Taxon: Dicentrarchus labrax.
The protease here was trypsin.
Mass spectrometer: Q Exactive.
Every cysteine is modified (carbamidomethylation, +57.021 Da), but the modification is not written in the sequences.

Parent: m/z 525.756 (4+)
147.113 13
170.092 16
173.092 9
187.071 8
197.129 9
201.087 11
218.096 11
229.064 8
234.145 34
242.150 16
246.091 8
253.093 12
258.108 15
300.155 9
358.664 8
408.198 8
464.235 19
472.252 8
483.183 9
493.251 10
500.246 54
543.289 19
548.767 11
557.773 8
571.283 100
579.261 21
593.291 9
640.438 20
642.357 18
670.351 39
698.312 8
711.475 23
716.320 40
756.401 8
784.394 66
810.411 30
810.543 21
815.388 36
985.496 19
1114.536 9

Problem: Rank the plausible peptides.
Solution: DRVEAVNMAEGIVHDTESK
Conf.: near certain, 99%

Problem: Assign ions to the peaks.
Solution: y_1 147.11, y_2 234.15, y_4 464.24, y_5 579.26, y_6 716.32, y_6^2+ 358.66, y_7 815.39, y_7^2+ 408.20, y_9 985.50, y_9^2+ 493.25, y_10 1114.54, y_10^2+ 557.77, y_11^2+ 593.29, b_4 500.25, b_5 571.28, b_6 670.35, b_7 784.39, y_3-18^2+ 173.09, y_6-18 698.31, y_10-18^2+ 548.77, a_4 472.25, a_5 543.29, a_6 642.36, a_7 756.40, internal EG 187.07, internal EA 201.09, internal NM-28 218.10, internal NM 246.09, internal HD 253.09, internal AEG 258.11, internal VEA 300.16, internal HDTE 483.18

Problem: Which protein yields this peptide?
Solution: Stress-70 protein, mitochondrial (hspa9, A0A8C4HGC6), residues 577 to 595.

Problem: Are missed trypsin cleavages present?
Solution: 1 skipped, after R2.

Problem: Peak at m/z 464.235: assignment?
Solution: The peak at m/z 464.235 is y_4: the last 4 residues (TESK), charge 1+.